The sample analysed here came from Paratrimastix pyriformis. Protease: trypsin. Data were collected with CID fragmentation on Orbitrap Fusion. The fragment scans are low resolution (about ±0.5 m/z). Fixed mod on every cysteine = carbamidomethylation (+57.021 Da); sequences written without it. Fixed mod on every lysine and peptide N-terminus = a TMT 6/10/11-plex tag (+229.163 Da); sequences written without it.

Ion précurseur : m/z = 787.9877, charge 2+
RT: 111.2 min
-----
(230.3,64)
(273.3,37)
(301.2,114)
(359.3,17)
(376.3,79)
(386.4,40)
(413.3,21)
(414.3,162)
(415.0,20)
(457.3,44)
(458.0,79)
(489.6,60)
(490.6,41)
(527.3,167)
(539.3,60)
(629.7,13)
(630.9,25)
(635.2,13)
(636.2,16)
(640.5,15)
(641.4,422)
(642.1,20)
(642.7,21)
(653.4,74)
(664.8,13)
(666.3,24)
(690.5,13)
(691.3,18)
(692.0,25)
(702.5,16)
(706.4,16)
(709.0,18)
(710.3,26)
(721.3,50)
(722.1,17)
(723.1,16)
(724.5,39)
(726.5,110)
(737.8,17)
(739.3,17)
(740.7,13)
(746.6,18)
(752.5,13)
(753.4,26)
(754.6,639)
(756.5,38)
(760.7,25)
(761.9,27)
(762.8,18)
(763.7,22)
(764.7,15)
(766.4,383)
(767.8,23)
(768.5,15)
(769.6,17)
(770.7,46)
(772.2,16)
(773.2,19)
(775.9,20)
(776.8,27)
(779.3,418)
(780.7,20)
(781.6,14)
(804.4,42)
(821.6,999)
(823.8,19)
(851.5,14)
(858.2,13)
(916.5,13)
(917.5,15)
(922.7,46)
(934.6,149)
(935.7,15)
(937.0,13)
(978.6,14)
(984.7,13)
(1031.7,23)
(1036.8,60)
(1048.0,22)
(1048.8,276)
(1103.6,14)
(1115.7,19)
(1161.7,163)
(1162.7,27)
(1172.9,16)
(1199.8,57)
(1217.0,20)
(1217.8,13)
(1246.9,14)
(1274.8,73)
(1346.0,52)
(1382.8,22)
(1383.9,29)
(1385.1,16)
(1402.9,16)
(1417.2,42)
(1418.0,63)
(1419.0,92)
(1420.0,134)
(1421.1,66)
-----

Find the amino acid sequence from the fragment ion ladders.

Precursor neutral mass is 1573.961 Da (m/z 787.9877, charge state 2+).

From the C-terminus, the y series, with water plus one proton (19.018) as its origin:
y1 376.3: +357.3 = K(+229.16)
y2 539.3: +163.0 = Y
y3 653.4: +114.1 = N
y4 724.5: +71.1 = A
y5 821.6: +97.1 = P
y6 934.6: +113.0 = L/I
y7 1048.8: +114.2 = N
y8 1161.7: +112.9 = L/I
y9 1274.8: +113.1 = L/I
The last y ion falls 300.2 short of MH+, which corresponds to A with the terminal +229.16

Reading from the N-terminal end, the b series starts at a proton (1.007):
b1 301.2: +300.2 = A with the terminal +229.16
b2 414.3: +113.1 = L/I
b3 527.3: +113.0 = L/I
b4 641.4: +114.1 = N
b5 754.6: +113.2 = L/I
b7 922.7: +168.1 = a gap that may be A + P (this step gives no order)
b8 1036.8: +114.1 = N
b9 1199.8: +163.0 = Y
(MH+ - H2O) less the final b ion: 357.2 = K(+229.16)

Match: ALLNLPANYK, calculated mass 1573.960 Da. The masses do not tell L from I, so that choice is not read from the ladders.

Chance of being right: 0.99
Fragment annotation: 376.3 = y1 +K; 539.3 = y2 +Y; 653.4 = y3 +N; 724.5 = y4 +A; 821.6 = y5 +P; 934.6 = y6 +L; 1048.8 = y7 +N; 1161.7 = y8 +L; 1274.8 = y9 +L; 301.2 = b1 +A; 414.3 = b2 +L; 527.3 = b3 +L; 641.4 = b4 +N; 754.6 = b5 +L; 922.7 = b7 +PA; 1036.8 = b8 +N; 1199.8 = b9 +Y; 804.4 = y5-17; 1031.7 = y7-17; 273.3 = a1; 386.4 = a2; 726.5 = a5; 779.3 = parent-18^2; 935.7 = y6 isotope; 1162.7 = y8 isotope